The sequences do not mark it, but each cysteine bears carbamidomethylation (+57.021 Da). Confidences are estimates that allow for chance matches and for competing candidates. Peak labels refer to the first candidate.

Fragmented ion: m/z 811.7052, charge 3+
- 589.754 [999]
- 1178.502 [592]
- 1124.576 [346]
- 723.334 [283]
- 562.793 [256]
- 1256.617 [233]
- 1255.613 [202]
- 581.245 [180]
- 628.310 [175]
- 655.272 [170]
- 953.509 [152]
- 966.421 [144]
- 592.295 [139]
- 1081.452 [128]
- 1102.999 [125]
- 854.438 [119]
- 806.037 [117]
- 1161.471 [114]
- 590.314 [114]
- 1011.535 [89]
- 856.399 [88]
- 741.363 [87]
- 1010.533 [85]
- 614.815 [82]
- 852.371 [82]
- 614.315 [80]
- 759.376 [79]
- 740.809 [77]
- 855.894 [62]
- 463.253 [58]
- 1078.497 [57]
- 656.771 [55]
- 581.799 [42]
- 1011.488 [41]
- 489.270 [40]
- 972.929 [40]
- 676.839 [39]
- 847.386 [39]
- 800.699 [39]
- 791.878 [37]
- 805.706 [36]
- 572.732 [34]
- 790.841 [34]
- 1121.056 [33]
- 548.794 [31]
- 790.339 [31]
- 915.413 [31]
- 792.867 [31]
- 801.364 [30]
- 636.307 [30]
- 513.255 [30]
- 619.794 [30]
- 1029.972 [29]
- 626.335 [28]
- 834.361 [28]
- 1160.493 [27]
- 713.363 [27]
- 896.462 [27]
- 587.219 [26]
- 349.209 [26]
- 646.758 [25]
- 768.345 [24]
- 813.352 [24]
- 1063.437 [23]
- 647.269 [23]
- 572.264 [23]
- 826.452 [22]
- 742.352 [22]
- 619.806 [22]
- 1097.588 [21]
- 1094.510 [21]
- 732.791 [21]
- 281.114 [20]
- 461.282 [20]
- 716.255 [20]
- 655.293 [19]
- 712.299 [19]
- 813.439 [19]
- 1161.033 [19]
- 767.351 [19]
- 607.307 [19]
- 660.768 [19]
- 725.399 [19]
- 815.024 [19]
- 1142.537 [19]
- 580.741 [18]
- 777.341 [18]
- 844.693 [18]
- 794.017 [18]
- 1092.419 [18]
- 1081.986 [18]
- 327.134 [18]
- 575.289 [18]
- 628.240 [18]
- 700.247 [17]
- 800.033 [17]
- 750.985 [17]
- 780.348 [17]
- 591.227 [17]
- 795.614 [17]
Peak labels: 349.21 -> y3 | 463.25 -> y4 | 489.27 -> b4 | 562.79 -> b10++ | 580.74 -> y10-H2O++ | 581.25 -> y10-NH3++ | 589.75 -> y10++ | 592.30 -> y5 | 619.79 -> b11-NH3++ | 628.31 -> b11++ | 646.76 -> y11-NH3++ | 655.27 -> y11++ | 676.84 -> b12++ | 712.30 -> y12++ | 713.36 -> a6 | 716.26 -> int(PDNEME) | 723.33 -> y6 | 740.81 -> y13++ | 741.36 -> b6 | 790.34 -> y14++ | 790.84 -> y14++ isotope | 805.71 -> precursor-H2O+++ | 806.04 -> precursor-NH3+++ | 826.45 -> a7 | 834.36 -> y7-H2O | 847.39 -> b15-NH3++ | 852.37 -> y7 | 854.44 -> b7 | 855.89 -> b15++ | 856.40 -> b15++ isotope | 915.41 -> y16++ | 953.51 -> b8 | 966.42 -> y8 | 972.93 -> y17++ | 1010.53 -> b9 | 1011.54 -> b9 isotope | 1063.44 -> y9-H2O | 1081.45 -> y9 | 1103.00 -> y19++ | 1124.58 -> b10 | 1161.47 -> y10-NH3 | 1178.50 -> y10 | 1255.61 -> b11 | 1256.62 -> b11 isotope
Call: LDFIDHIVGNMPDNEMENTTK (confident, 99%)
Formula: C103H161N27O37S2
Theoretical neutral mass: 2432.0988 Da
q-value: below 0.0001
Residues whose order the peaks leave open: L1-D2, F3-I4, T19-K21

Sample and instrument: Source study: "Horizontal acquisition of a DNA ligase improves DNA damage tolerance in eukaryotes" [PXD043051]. This sample is of Adineta vaga origin. Recorded for this sample: material: whole animal soluble protein extract. Peptides were produced with trypsin as the protease. Instrument of acquisition: timsTOF Pro.